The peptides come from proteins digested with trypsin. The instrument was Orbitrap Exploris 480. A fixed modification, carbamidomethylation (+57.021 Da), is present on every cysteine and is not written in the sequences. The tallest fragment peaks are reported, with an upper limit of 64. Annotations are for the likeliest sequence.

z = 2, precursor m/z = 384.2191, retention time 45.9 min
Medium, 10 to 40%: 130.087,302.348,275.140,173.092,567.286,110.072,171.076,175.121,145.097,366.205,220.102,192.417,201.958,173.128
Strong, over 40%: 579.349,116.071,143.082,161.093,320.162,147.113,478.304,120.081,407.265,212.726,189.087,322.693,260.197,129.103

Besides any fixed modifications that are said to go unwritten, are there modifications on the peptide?
Negative.

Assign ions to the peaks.
imm(F)	120.081
y1-H2O	129.103
y1-NH3	130.087
int TA-CO	145.097
y1	147.113
a2	161.093
b2-H2O	171.076
int TA	173.092
b2	189.087
y2	260.197
int TAF	320.162
y3	407.265
y4	478.304
y5	579.349

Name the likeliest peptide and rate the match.
* STTAFLK: 99%

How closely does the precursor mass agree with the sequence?
Calculation gives m/z 384.2185, hence an error of +1.5 ppm.